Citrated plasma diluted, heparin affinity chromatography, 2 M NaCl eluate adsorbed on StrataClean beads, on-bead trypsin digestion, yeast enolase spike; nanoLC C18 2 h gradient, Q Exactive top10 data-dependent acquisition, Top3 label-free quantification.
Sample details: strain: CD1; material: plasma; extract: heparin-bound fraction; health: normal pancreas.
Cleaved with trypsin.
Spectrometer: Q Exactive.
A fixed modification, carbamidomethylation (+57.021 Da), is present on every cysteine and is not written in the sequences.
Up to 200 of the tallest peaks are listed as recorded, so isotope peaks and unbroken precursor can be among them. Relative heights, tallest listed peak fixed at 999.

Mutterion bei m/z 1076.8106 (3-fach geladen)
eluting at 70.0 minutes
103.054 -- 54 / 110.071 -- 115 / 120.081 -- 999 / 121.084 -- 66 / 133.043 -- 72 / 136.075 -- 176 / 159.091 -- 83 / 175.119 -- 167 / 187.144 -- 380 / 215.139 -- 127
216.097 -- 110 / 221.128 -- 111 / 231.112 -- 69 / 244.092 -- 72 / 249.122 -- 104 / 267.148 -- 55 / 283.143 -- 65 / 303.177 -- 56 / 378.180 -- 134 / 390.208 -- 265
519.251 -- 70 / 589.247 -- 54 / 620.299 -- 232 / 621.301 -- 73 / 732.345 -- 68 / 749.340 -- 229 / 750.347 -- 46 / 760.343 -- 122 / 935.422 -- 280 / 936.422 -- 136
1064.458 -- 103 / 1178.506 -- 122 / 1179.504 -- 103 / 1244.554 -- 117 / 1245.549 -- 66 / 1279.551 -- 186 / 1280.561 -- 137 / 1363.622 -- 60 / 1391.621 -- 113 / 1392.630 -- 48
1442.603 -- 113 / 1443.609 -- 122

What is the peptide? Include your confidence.
TICTFHPNCLFFTFYTNEWETESQR
Estimated confidence: 0.99

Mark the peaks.
* 110.071 = immonium H
* 120.081 = immonium F
* 121.084 = immonium F 13C
* 133.043 = immonium C(cam)
* 136.075 = immonium Y
* 159.091 = immonium W
* 175.119 = y1
* 187.144 = a2
* 215.139 = b2
* 216.097 = int(TN)
* 221.128 = int(TF-CO)
* 231.112 = int(TF-H2O)
* 244.092 = int(NE)
* 249.122 = int(TF)
* 303.177 = y2
* 390.208 = y3
* 519.251 = y4
* 620.299 = y5
* 621.301 = y5 13C
* 732.345 = a6
* 749.340 = y6
* 750.347 = y6 13C
* 760.343 = b6
* 935.422 = y7
* 936.422 = y7 13C
* 1064.458 = y8
* 1178.506 = y9
* 1179.504 = y9 13C
* 1244.554 = b10
* 1245.549 = b10 13C
* 1279.551 = y10
* 1280.561 = y10 13C
* 1363.622 = a11
* 1391.621 = b11
* 1392.630 = b11 13C
* 1442.603 = y11
* 1443.609 = y11 13C

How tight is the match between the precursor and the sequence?
Using the theoretical m/z of 1076.8112, one obtains an error of -0.5 ppm.